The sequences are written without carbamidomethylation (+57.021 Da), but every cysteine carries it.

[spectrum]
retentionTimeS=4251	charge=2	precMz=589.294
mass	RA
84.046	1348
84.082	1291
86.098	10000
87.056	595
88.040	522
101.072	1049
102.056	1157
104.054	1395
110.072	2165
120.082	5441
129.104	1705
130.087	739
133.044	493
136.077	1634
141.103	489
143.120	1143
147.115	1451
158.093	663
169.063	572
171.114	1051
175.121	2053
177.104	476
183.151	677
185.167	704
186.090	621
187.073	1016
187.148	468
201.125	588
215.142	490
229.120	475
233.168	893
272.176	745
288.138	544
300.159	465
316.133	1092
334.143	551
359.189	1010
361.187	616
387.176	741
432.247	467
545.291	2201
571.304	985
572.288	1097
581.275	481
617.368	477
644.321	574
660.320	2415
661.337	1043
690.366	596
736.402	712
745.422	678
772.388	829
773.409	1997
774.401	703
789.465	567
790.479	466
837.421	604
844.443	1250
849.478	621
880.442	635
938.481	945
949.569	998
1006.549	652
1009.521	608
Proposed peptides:
1. EGFALDWSPR (0.99)
Modified residues: none
Formula: C54H76N14O16
Monoisotopic mass: 1176.5564 Da
Bond coverage: 7 of 9
From protein: Glutamate-rich WD repeat-containing protein 1 (GRWD1, Q9BQ67)
Taxon: Homo sapiens
Residues whose order the peaks leave open: E1-G2, W7-S8
Ions assigned:
y1: 175.121
y2: 272.176
y4: 545.291
y5: 660.320
y6: 773.409
y7: 844.443
b2: 187.073
b3: 334.143
y1-NH3: 158.093
b2-H2O: 169.063
b3-H2O: 316.133
b4-H2O: 387.176
a1: 102.056
LD-CO internal: 201.125
LD internal: 229.120
ALD internal: 300.159
Imm-E-H2O: 84.046
Imm-L/I: 86.098
Imm-D: 88.040
Imm-F: 120.082

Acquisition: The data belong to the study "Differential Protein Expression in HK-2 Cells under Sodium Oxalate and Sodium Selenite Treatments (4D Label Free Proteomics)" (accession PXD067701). The origin of the sample is Homo sapiens. Experimental condition: strain: HK-2; material: cells; treatment: sodium oxalate. For digestion, trypsin was used. Instrument: Q Exactive (fragmentation by HCD).